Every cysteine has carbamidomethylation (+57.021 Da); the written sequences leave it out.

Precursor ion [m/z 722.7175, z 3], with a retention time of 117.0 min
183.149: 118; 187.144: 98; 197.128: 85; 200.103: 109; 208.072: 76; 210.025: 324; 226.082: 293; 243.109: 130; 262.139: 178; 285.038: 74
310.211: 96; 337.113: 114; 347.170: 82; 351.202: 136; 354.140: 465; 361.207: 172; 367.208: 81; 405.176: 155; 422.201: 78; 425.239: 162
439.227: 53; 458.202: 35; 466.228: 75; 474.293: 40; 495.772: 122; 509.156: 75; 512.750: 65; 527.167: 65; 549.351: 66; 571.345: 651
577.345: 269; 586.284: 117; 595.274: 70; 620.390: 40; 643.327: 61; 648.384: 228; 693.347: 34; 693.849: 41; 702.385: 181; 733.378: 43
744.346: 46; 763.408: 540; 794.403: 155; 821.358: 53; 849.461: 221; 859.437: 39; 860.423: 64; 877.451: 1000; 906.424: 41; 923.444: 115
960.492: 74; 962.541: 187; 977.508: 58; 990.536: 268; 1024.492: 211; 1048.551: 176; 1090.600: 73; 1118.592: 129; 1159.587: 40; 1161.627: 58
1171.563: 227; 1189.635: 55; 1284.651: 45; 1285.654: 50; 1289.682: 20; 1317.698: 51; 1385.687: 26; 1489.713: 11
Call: (-17.03)-QVRPIADNLQAQFMPLVDK
Estimated confidence: confident
Formula: C97H156N26O28S
Calculated mass: 2165.1303 Da
Error: +0.2 ppm
Bond coverage: 14 of 18
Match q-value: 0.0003
From protein: Type-4 ice-structuring protein LS-12 (AFP4, B5XDA4)
Location: 93-111
Neutral mass: 2165.131 Da
Order not fixed by the main ion series: Q1-R3, P4-I5, D18-K19
Marked peaks: 200.10 = int(QA) | 262.14 = y2 | 310.21 = int(PLV) | 347.17 = int(AQF) | 361.21 = y3 | 367.21 = b3 | 425.24 = int(PLVD) | 439.23 = b8²⁺ | 474.29 = y4 | 495.77 = b9²⁺ | 549.35 = a5 | 571.35 = y5 | 577.35 = b5 | 620.39 = a6 | 648.38 = b6 | 693.85 = y12-NH3²⁺ | 702.39 = y6 | 763.41 = b7 | 849.46 = y7 | 859.44 = b8-H2O | 860.42 = b8-NH3 | 877.45 = b8 | 960.49 = y8-NH3 | 962.54 = a9 | 977.51 = y8 | 990.54 = b9 | 1048.55 = y9 | 1090.60 = a10 | 1118.59 = b10 | 1159.59 = y10-NH3 | 1189.64 = b11 | 1289.68 = y11 | 1317.70 = b12

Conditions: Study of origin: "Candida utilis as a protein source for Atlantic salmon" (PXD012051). Derived from Salmo salar. The sample: material: blood plasma. Enzyme used for proteolysis: trypsin. These spectra were measured on Q Exactive.